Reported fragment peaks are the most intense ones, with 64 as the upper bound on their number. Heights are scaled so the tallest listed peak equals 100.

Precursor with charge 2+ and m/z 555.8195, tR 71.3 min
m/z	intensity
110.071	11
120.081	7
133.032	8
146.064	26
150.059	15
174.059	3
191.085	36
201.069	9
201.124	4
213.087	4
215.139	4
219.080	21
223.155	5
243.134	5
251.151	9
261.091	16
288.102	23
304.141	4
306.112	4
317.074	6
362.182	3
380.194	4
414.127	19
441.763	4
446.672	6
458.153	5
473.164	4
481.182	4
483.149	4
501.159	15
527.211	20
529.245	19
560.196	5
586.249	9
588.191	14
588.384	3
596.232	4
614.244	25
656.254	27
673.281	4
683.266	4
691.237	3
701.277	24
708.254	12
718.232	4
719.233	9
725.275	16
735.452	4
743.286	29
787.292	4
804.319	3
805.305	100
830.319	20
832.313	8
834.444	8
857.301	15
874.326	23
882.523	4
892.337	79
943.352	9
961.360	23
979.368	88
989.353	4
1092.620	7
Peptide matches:
  EVFFLKATR (90%)
Modified residues: none
Chemical formula: C53H83N13O13
Theoretical neutral mass: 1109.6233 Da
Precursor mass error: +1.0 ppm
Matched intensity: 3%
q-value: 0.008
Protein match: Programmed cell death 6-interacting protein (PDCD6IP, Q8WUM4)
Taxon: Homo sapiens
Observed mass: 1109.624 Da
Annotated peaks:
110.071	11	?
120.081	7	imm. F
133.032	8	?
146.064	26	?
150.059	15	?
174.059	3	?
191.085	36	?
201.069	9	?
201.124	4	a2
213.087	4	?
215.139	4	?
219.080	21	?
223.155	5	?
243.134	5	?
251.151	9	?
261.091	16	?
288.102	23	?
304.141	4	?
306.112	4	?
317.074	6	?
362.182	3	?
380.194	4	?
414.127	19	?
441.763	4	y7^2+
446.672	6	?
458.153	5	?
473.164	4	?
481.182	4	?
483.149	4	?
501.159	15	?
527.211	20	?
529.245	19	?
560.196	5	?
586.249	9	?
588.191	14	?
588.384	3	y5
596.232	4	?
614.244	25	?
656.254	27	?
673.281	4	?
683.266	4	?
691.237	3	?
701.277	24	?
708.254	12	?
718.232	4	?
719.233	9	?
725.275	16	?
735.452	4	y6
743.286	29	?
787.292	4	?
804.319	3	?
805.305	100	?
830.319	20	?
832.313	8	?
834.444	8	?
857.301	15	?
874.326	23	?
882.523	4	y7
892.337	79	?
943.352	9	?
961.360	23	?
979.368	88	?
989.353	4	?
1092.620	7	?

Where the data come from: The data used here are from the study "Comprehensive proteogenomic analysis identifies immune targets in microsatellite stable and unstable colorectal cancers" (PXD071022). The sample is from Homo sapiens. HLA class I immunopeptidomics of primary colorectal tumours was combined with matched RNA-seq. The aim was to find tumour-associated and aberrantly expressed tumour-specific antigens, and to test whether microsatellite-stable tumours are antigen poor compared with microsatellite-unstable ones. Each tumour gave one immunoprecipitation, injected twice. The peptides went into the measurement without being digested by a protease. Spectrometer: Orbitrap Ascend.